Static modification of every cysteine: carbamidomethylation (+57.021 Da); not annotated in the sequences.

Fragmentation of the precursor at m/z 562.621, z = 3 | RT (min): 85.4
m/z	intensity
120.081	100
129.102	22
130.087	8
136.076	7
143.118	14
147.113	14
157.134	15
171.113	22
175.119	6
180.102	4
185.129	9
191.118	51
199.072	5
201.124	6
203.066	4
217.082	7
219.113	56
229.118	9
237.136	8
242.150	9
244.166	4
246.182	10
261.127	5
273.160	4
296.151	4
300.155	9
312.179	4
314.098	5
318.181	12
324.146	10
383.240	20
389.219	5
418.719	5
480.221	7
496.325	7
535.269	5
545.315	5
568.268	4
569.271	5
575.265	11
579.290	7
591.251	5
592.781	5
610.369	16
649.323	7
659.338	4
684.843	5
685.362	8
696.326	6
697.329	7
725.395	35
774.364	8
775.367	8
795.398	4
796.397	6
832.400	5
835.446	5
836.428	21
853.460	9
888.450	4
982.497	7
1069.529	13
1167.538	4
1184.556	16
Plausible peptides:
#1 FAVALDSEQN[+0.9840]NIHVK: 95%
Modified residues: deamidation on N10 | Molecular formula: C74H116N20O25 | Theoretical neutral mass: 1684.8420 Da | Cleavages seen: 13 of 14 | Source protein: Transcription elongation factor SPT5 (SUPT5H, O00267) | Location: 583-597
Identified fragments:
ion	m/z
Imm-F	120.081
y_1-H2O+	129.102
y_1-NH3+	130.087
int(AV-CO)	143.118
y_1+	147.113
int(AL-CO)	157.134
int(AV)	171.113
int(AL)	185.129
a_2+	191.118
int(SE-H2O)	199.072
int(LD-CO)	201.124
int(DS)	203.066
int(SE)	217.082
b_2+	219.113
int(LD)	229.118
int(HV)	237.136
int(AVA)	242.150
y_2+	246.182
int(ALD)	300.155
b_3+	318.181
y_3+	383.240
b_4+	389.219
y_7-NH3++	418.719
int(N[+0.9840]NIH)	480.221
y_4+	496.325
y_9++	535.269
y_10++	592.781
y_5+	610.369
y_11++	649.323
y_12++	684.843
y_6+	725.395
y_7-NH3+	836.428
y_7+	853.460
y_8+	982.497
y_9+	1069.529
y_10-NH3+	1167.538
y_10+	1184.556

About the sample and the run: Sample organism: Homo sapiens. Recorded for this sample: run type: fraction series; strain: HEK293; material: cells; dose: 250 µg peptide; fraction: 03. The sample was digested using trypsin. Fragmentation was done with HCD.